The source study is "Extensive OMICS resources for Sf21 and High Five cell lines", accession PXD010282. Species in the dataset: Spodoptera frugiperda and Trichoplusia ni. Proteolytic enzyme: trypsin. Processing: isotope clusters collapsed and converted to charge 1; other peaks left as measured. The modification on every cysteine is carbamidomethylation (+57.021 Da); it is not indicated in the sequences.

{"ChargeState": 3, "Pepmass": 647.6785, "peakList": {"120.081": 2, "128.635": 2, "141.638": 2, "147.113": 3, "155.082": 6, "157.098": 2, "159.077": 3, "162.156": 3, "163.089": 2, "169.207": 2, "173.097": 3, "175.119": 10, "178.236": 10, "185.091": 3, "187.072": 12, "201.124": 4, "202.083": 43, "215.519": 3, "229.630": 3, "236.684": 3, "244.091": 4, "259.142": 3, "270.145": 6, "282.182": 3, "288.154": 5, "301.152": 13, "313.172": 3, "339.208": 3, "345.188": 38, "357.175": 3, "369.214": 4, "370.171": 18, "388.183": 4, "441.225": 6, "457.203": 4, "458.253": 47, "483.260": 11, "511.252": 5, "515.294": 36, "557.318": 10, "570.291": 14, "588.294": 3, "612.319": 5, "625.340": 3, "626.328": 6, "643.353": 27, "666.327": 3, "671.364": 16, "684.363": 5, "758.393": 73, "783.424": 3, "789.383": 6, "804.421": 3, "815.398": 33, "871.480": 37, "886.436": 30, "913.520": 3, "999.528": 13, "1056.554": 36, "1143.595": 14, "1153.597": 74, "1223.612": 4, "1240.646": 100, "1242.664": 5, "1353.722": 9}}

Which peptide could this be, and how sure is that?
SNVSSILPSGQLSNVPWR
Posterior probability: 99%
Competing matches: none in contention

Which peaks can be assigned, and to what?
mz,ion
175.12,y1
458.25,y3
229.63,y3(2+)
557.32,y4
671.36,y5
758.39,y6
871.48,y7
999.53,y8
1056.55,y9
1143.60,y10
1240.65,y11
1353.72,y12
202.08,b2
301.15,b3
388.18,b4
588.29,b6
441.23,y3-NH3
1223.61,y11-NH3
612.32,y11-NH3(2+)
370.17,b4-H2O
457.20,b5-H2O
570.29,b6-H2O
684.36,b7-NH3
157.10,internal-PS-CO
185.09,internal-PS
201.12,internal-SI
270.15,internal-SSI-H2O
288.15,internal-SSI
483.26,internal-PSGQL

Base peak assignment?
The peak at m/z 1240.646 is the ion y11, which here means the last 11 residues (PSGQLSNVPWR), charge 1+.

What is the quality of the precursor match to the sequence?
With a calculated m/z of 647.6778, the error comes to +1.1 ppm.